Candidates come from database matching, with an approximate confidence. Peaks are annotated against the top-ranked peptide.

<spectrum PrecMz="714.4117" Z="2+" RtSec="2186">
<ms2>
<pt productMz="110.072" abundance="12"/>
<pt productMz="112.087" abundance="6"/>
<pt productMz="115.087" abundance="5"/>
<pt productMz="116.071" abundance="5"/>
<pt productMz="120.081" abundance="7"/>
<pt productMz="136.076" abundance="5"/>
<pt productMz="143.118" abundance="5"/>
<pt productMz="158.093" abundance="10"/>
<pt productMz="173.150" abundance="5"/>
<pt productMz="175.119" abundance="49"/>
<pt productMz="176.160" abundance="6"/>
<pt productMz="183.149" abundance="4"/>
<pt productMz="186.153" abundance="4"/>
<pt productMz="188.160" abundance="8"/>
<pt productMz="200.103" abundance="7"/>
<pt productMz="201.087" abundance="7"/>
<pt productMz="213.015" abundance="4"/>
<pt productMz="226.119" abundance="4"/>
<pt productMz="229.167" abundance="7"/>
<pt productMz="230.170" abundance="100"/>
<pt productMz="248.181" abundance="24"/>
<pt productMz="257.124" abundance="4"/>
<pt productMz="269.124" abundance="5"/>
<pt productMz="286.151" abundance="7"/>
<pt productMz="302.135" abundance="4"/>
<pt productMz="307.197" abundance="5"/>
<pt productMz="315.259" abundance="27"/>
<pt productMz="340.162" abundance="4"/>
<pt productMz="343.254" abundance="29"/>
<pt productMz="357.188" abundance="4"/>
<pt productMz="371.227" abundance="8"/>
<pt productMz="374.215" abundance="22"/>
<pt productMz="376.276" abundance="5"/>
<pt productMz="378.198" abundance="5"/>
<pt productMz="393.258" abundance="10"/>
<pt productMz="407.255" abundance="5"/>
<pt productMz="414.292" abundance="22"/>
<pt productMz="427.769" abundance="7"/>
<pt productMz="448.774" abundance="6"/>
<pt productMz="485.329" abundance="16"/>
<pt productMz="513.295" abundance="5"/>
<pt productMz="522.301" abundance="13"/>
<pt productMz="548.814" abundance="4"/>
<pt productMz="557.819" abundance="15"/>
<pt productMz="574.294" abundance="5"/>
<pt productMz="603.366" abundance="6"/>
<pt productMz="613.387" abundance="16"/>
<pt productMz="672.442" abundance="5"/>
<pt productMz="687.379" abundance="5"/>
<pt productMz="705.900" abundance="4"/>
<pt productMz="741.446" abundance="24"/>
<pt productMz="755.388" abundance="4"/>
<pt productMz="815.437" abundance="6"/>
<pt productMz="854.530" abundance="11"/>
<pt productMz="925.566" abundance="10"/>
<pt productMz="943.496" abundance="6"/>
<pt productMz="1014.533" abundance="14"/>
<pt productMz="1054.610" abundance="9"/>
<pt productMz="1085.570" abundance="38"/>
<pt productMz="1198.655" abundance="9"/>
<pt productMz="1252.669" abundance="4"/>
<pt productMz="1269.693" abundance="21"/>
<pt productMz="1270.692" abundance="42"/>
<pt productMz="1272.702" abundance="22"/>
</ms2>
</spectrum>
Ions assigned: {"y1": 175.119, "y3": 374.215, "y5": 574.294, "y6": 687.379, "y7": 815.437, "y8": 943.496, "y9": 1014.533, "y10": 1085.570, "b1": 343.254, "b2": 414.292, "b3": 485.329, "b4": 613.387, "b5": 741.446, "b6": 854.530, "b7": 925.566, "b8": 1054.610, "y1-NH3": 158.093, "y2-NH3": 286.151, "y3-NH3": 357.188, "a1": 315.259, "precursor-NH3(2+)": 705.900, "int(AQ)": 200.103, "int(AE)": 201.087, "int(QQ)": 257.124, "imm. R-NH3": 112.087, "cleaved tag": 230.170}
Candidate sequences:
#1 [+229.1629]-IAAQQLAEAQR | 99%
PTMs: a TMT 6/10/11-plex tag on the N-terminus
Theoretical neutral mass: 1426.8095 Da
Error: -0.5 ppm
Intensity explained: 59%
Cleavages seen: 9 of 10
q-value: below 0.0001
From protein: ATP synthase subunit b' (atpF2, Q31RF4)
Organism: Synechococcus elongatus

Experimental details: Organism(s): Synechococcus elongatus PCC 7942 = FACHB-805. Proteomic analysis of a Synechococcus elongatus PCC 7942 strain engineered for inducible sucrose secretion, to see how sucrose export changes the proteome. Samples were TMT-labelled and pooled, so the single run holds several conditions mixed together. Conditions of this sample: strain: PCC 7942. The digest was prepared with trypsin. For these measurements the instrument was Q Exactive HF.